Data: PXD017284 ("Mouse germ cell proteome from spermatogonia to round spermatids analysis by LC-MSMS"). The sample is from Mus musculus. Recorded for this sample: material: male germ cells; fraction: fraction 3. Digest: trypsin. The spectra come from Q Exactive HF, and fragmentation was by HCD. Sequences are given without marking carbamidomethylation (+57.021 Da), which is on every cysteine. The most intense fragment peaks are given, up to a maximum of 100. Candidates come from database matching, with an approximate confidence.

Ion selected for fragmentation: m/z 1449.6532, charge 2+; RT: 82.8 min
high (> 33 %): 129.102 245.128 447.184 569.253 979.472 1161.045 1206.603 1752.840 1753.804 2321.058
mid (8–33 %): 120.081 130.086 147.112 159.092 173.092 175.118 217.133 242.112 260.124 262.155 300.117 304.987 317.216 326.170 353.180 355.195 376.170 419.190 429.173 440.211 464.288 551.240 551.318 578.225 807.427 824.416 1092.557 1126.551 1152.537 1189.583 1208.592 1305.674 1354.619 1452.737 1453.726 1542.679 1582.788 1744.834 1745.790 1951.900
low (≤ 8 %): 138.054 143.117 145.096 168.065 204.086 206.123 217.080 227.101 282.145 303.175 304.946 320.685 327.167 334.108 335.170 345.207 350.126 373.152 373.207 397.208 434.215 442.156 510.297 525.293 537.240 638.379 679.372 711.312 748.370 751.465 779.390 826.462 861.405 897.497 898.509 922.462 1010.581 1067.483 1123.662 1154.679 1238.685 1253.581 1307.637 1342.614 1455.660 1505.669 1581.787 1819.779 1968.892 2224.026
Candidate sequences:
#1 SDPFMPPSASEPLSTTWNELNYMGGR[+14.0157] | 0.45
#2 something unlisted | 0.55
Annotation: 303.175 [y3+], 434.215 [y4+], 711.312 [y6+], 824.416 [y7+], 1067.483 [y9+], 1253.581 [y10+], 1354.619 [y11+], 1455.660 [y12+], 1542.679 [y13+], 1752.840 [y15+], 1968.892 [y17+], 2224.026 [y20+], 2321.058 [y21+], 1161.045 [y21++], 300.117 [b3+], 447.184 [b4+], 578.225 [b5+], 1951.900 [y17-NH3+], 1152.537 [y21-NH3++], 429.173 [b4-H2O+], 419.190 [a4+], 282.145 [int. PPS], 353.180 [int. PPSA], 440.211 [int. PPSAS], 569.253 [int. PPSASE], 120.081 [imm F], 159.092 [imm W]